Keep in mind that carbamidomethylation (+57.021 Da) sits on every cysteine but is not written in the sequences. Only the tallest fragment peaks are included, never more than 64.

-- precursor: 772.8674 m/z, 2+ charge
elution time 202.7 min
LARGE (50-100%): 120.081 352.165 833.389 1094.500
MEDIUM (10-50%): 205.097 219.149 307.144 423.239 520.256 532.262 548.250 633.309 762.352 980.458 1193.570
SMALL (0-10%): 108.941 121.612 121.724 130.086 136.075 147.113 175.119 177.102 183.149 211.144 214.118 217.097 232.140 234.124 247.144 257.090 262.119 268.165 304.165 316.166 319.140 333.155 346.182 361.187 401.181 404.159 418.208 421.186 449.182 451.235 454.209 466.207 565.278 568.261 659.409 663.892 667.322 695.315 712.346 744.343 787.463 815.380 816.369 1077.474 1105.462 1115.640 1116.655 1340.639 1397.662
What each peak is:
175.12,y1
232.14,y2
346.18,y3
532.26,y4
633.31,y5
762.35,y6
833.39,y7
980.46,y8
1094.50,y9
1193.57,y10
1340.64,y11
1397.66,y12
205.10,b2
352.17,b3
451.24,b4
565.28,b5
712.35,b6
744.34,y6-H2O
815.38,y7-H2O
816.37,y7-NH3
1077.47,y9-NH3
548.25,b5-NH3
695.32,b6-NH3
177.10,a2
423.24,a4
214.12,internal VN
219.15,internal FV-CO
234.12,internal NF-CO
247.14,internal FV
262.12,internal NF
304.17,internal GFV
333.16,internal NFA
361.19,internal FVN
418.21,internal GFVN
120.08,F immonium
Sequence: FGFVNFAETWNGR, near certain
Molecular formula: C73H97N19O19
Calculated monoisotopic mass: 1543.7208 Da
Mass error: -0.4 ppm
Bonds covered: 12 of 12
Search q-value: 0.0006
Observed mass: 1543.720 Da
Order taken from the database: none

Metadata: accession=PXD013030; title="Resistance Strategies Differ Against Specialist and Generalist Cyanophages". Experimental condition: organism: Synechococcus; treatment: cyanophage infection. The protease used was trypsin. Fragmentation: HCD; instrument: Q Exactive.